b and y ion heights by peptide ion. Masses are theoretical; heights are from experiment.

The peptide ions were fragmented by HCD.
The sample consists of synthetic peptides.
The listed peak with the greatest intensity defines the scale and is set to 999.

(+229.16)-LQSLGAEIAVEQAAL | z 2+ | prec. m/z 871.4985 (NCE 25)
[203.139, 38] = y2
[274.176, 38] = y3
[343.254, 38] = b1
[402.235, 192] = y4
[471.313, 77] = b2
[531.277, 115] = y5
[558.345, 38] = b3
[701.383, 38] = y7
[728.450, 77] = b5
[799.488, 192] = b6
[814.467, 38] = y8
[928.530, 692] = b7
[1041.614, 845] = b8
[1112.651, 999] = b9
[1211.720, 961] = b10
[1340.762, 461] = b11
[1468.821, 38] = b12

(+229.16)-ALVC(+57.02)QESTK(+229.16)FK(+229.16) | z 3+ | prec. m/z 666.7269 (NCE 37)
[301.207, 889] = b1
[376.276, 480] = y1
[414.291, 999] = b2
[440.805, 120] = y3++
[491.328, 140] = y4++
[513.360, 709] = b3
[523.344, 509] = y2
[534.845, 480] = y5++
[599.366, 110] = y6++
[663.395, 130] = y7++
[673.390, 240] = b4
[738.418, 240] = b9++
[743.410, 529] = y8++
[792.945, 370] = y9++
[801.449, 180] = b5
[811.952, 130] = b10++
[849.487, 340] = y10++
[880.602, 120] = y3
[930.492, 260] = b6
[981.650, 90] = y4
[1017.524, 120] = b7
[1068.682, 180] = y5
[1118.571, 70] = b8
[1197.724, 120] = y6
[1325.783, 60] = y7
[1485.814, 140] = y8

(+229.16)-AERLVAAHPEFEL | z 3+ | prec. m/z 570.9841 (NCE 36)
[132.102, 30] = y1
[261.145, 10] = y2
[293.679, 20] = b3++
[408.213, 20] = y3
[430.250, 10] = b2
[470.793, 220] = b7++
[539.322, 999] = b8++
[587.848, 20] = b9++
[634.308, 30] = y5
[652.370, 160] = b10++
[725.904, 30] = b11++
[790.425, 20] = b12++
[869.541, 10] = b6
[940.578, 90] = b7
[1077.637, 30] = b8

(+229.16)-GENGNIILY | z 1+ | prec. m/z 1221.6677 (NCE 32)
[287.192, 30] = b1
[416.234, 110] = b2
[530.277, 120] = b3
[587.299, 100] = b4
[701.342, 999] = b5
[814.426, 979] = b6
[927.510, 809] = b7
[1040.594, 340] = b8

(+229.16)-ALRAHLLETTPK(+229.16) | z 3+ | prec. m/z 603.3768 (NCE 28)
[237.168, 90] = y2++
[285.700, 80] = b3++
[301.207, 30] = b1
[321.218, 10] = b4++
[376.276, 190] = y1
[389.748, 220] = b5++
[414.291, 20] = b2
[446.290, 250] = b6++
[473.328, 999] = y2
[502.832, 300] = b7++
[567.353, 470] = b8++
[570.393, 30] = b3
[574.376, 160] = y3
[617.877, 170] = b9++
[641.430, 20] = b4
[668.401, 200] = b10++
[675.424, 300] = y4
[754.462, 50] = y11++
[778.489, 70] = b5
[804.466, 290] = y5
[891.573, 50] = b6
[917.551, 170] = y6
[1004.657, 30] = b7
[1030.635, 70] = y7
[1133.699, 80] = b8
[1238.731, 20] = y9
[1335.795, 80] = b10